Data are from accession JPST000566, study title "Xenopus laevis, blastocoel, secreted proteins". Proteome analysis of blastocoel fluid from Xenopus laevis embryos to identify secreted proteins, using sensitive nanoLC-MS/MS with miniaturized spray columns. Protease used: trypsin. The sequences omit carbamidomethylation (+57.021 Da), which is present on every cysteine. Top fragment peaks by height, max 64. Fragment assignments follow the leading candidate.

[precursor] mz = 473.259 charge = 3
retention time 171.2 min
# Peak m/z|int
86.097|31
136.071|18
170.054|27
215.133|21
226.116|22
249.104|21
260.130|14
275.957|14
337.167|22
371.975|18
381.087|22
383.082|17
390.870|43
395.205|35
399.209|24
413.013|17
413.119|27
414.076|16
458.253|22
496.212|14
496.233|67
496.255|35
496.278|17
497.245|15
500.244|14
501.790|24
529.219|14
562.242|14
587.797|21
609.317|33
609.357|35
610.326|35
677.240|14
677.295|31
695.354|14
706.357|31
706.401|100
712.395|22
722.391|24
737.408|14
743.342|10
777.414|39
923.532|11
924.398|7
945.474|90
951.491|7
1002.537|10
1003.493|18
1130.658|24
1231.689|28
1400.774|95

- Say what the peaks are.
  {"y3": 395.205, "y4": 496.255, "y5": 609.317, "y6": 706.401, "y7": 777.414, "y9": 1002.537, "y9 2+": 501.790, "y10": 1130.658, "y11": 1231.689, "b6": 712.395, "b3-NH3": 399.209, "b6-NH3": 695.354, "a2": 260.130, "immonium L/I": 86.097}

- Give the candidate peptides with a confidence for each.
  WTKPQAPITGYR
Chance of being right: 99%

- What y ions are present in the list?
  y3, y4, y5, y6, y7, y9, y10 and y11.

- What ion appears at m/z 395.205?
  m/z 395.205 is identified as y3, representing the last 3 residues (GYR), charge 1+.